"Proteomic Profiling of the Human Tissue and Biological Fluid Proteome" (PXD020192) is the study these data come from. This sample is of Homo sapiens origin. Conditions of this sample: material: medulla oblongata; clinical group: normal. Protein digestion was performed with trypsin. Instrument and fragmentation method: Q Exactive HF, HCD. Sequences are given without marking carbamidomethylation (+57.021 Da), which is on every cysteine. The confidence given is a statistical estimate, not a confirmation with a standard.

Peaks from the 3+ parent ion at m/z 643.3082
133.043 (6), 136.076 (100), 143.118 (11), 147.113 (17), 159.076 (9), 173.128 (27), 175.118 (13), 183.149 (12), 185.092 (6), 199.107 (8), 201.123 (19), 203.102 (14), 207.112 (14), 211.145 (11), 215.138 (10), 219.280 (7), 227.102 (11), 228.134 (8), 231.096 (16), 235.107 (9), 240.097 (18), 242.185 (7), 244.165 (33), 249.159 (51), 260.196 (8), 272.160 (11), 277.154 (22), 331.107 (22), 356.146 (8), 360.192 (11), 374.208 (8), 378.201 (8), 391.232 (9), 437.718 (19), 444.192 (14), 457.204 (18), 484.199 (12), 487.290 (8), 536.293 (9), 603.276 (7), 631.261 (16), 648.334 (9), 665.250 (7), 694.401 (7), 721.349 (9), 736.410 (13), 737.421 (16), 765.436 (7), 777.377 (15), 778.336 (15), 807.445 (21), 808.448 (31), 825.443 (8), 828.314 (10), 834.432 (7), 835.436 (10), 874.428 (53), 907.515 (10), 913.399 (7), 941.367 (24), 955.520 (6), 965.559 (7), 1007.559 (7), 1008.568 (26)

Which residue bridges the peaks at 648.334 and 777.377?
The gap amounts to 129.043; the matching residue is glutamate (E) at residue mass 129.043.

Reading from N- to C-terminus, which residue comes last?
K = lysine.

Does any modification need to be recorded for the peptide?
No, none to report.

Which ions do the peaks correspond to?
136.076: immonium Y
874.428: y7
244.165: y2
437.718: y7 2+
147.113: y1
778.336: b6
777.377: y6
484.199: internal PEEQ
143.118: a2
648.334: y5
391.232: y3
356.146: internal PEE
374.208: y3-NH3
133.043: immonium C(cam)

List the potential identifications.
1. LGFCHYYLPEEQFPK, 0.99

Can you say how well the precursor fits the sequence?
Error in ppm: +2.8 (calculated m/z 643.3064).

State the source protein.
Sodium/potassium-transporting ATPase subunit alpha-3 (ATP1A3, P13637), residues 543 to 557.

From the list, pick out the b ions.
b6.

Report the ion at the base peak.
m/z 136.076: immonium Y, the immonium ion of tyrosine.